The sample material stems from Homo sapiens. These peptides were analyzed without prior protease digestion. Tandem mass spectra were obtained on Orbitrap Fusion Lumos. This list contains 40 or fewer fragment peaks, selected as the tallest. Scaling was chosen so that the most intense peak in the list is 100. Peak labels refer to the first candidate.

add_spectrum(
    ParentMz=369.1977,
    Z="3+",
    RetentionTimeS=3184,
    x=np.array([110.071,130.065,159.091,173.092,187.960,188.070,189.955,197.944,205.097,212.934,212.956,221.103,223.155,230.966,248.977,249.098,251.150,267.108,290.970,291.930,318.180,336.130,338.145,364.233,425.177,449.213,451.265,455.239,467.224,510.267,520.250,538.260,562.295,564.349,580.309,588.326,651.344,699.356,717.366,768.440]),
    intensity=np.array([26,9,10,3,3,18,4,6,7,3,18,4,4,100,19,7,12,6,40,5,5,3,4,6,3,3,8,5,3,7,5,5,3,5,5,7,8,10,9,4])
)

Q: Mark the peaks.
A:
m/z 205.097: y1 +W
m/z 318.180: y2 +I
m/z 455.239: y3 +H
m/z 538.260: b5
m/z 651.344: b6 +L
m/z 520.250: b5-H2O
m/z 173.092: a2
m/z 510.267: a5
m/z 110.071: H immonium
m/z 159.091: W immonium

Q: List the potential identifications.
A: EALHSLHIW
Conf.: 95%

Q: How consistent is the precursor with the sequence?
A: -0.3 ppm, based on a calculated m/z of 369.1978.

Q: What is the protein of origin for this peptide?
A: Proton-coupled zinc antiporter SLC30A2 (SLC30A2, Q9BRI3), residues 301 to 309.

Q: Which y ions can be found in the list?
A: y1, y2 and y3.